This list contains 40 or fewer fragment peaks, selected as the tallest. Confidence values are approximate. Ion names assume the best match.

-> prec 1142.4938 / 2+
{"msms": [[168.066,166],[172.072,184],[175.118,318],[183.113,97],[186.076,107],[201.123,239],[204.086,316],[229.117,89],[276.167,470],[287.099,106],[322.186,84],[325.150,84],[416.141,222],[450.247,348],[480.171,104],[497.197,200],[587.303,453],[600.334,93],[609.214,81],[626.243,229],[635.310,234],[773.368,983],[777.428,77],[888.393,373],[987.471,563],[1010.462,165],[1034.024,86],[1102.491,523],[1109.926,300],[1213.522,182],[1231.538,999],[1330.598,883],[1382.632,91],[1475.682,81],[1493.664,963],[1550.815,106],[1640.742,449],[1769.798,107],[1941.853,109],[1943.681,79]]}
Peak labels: 175.12 = y1; 322.19 = y2; 450.25 = y4; 587.30 = y5; 773.37 = y7; 888.39 = y8; 987.47 = y9; 1102.49 = y10; 1231.54 = y11; 1330.60 = y12; 1493.66 = y13; 1640.74 = y14; 1769.80 = y15; 1941.85 = y17; 229.12 = b2; 1213.52 = y11-18; 325.15 = b3-18; 497.20 = b5-18; 626.24 = b6-18; 201.12 = a2; 172.07 = internal-NG; 287.10 = internal-NGD; 416.14 = internal-NGDE
Likeliest peptide: EVNGDEFYVEDVDGEHGAFR (99%)
PTMs: none | Calculated monoisotopic mass: 2282.9716 Da | Precursor error: +0.6 ppm | Share of listed intensity explained: 77% | Bonds covered: 15 of 19 | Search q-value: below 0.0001 | Organism: Dreissena polymorpha

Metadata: Organism of origin: Dreissena polymorpha. For digestion, trypsin was used. For these measurements the instrument was Q Exactive.